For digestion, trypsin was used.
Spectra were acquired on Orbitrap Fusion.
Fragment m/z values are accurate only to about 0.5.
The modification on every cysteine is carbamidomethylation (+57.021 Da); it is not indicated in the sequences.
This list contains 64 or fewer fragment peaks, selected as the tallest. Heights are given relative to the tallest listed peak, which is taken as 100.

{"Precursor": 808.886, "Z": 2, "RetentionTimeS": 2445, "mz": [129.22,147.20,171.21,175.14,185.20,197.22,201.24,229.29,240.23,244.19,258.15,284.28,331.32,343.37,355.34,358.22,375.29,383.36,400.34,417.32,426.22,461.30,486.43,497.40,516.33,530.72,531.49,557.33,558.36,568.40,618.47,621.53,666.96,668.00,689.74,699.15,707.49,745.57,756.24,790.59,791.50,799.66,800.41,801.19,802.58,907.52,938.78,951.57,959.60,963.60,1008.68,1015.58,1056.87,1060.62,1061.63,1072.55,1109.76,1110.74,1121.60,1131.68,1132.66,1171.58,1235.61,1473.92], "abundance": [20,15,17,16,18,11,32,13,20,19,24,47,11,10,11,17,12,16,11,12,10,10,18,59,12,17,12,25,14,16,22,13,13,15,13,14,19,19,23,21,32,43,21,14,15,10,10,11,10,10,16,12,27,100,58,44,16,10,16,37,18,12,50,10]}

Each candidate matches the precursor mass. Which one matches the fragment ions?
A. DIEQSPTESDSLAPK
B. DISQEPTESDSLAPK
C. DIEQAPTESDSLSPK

The answer is DIEQAPTESDSLSPK, option C. Matched b and y ions: 6 for A, 3 for B and 12 for C.

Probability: 99%
Peaks accounted for:
y1 147.20
y2 244.19
y3 331.32
y9 963.60
y10 1060.62
y11 1131.68
b2 229.29
b3 358.22
b4 486.43
b5 557.33
y1-H2O 129.22
a2 201.24
prec-H2O^2+ 799.66
y10 isotope 1061.63
y11 isotope 1132.66